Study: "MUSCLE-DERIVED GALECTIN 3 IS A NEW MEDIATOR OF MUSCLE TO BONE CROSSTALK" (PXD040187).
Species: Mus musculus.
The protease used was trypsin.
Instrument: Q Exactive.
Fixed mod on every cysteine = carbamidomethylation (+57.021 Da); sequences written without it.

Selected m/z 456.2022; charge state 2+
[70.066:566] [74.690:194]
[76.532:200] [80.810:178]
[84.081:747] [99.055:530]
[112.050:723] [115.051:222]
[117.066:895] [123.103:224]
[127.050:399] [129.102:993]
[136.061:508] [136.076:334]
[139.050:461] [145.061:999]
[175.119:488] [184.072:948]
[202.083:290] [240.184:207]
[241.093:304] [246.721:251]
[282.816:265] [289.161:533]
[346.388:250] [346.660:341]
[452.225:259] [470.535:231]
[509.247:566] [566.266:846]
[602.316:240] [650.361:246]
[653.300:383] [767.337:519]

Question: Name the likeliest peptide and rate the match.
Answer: GSGGSGGYGGR - near certain

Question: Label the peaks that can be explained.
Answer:
175.119  y1
289.161  y3
452.225  y4
509.247  y5
566.266  y6
653.300  y7
767.337  y9
145.061  b2
202.083  b3
346.660  y8-H2O(2+)
127.050  b2-H2O
184.072  b3-H2O
241.093  b4-H2O
117.066  a2
115.051  int(GG)
136.076  immonium Y

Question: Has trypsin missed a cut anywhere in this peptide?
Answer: Missed sites: 0.

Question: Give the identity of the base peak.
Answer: Assignment for m/z 145.061: b2, i.e. the first 2 residues (GS), charge 1+.

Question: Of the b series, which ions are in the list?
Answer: b2 and b3.

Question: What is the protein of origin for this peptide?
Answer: Heterogeneous nuclear ribonucleoproteins A2/B1 (Hnrnpa2b1, O88569), residues 340 to 350.